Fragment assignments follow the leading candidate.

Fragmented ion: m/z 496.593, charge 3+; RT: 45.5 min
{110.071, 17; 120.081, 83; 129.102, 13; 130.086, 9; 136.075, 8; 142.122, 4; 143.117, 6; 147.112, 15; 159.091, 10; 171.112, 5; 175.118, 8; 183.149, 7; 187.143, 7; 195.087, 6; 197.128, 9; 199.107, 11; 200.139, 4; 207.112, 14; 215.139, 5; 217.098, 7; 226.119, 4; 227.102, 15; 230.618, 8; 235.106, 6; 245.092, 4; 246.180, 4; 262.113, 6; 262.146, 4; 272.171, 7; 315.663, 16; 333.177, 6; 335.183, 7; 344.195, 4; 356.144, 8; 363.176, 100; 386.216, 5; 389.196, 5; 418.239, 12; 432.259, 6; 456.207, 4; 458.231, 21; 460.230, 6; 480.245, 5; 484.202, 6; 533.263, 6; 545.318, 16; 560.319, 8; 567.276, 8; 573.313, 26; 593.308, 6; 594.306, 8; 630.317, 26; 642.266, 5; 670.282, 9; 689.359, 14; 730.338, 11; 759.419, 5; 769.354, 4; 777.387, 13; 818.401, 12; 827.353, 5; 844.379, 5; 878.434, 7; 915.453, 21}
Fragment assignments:
m/z 147.112: y1
m/z 246.180: y2
m/z 432.259: y3
m/z 560.319: y5
m/z 689.359: y6
m/z 818.401: y7
m/z 915.453: y8
m/z 458.231: y8++
m/z 195.087: b2
m/z 363.176: b4
m/z 460.230: b5
m/z 230.618: b5++
m/z 573.313: b6
m/z 129.102: y1-H2O
m/z 130.086: y1-NH3
m/z 335.183: a4
m/z 545.318: a6
m/z 226.119: int GPA
m/z 356.144: int PEE
m/z 484.202: int PEEGA
m/z 670.282: int PEEGAW
m/z 110.071: H immonium
m/z 159.091: W immonium
Proposed peptide: HGPAPIPEEGAWVK
Confidence: 99%
PTMs: none
Matched intensity: 47%
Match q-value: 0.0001
Precursor neutral mass: 1486.757 Da

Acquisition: Sample conditions: organism: human gut metagenome; material: feces; clinical group: healthy; extract: protein fraction from sequential DNA/RNA/protein extraction, in-gel tryptic digest. Proteolysis: trypsin. These spectra were measured on Q Exactive HF.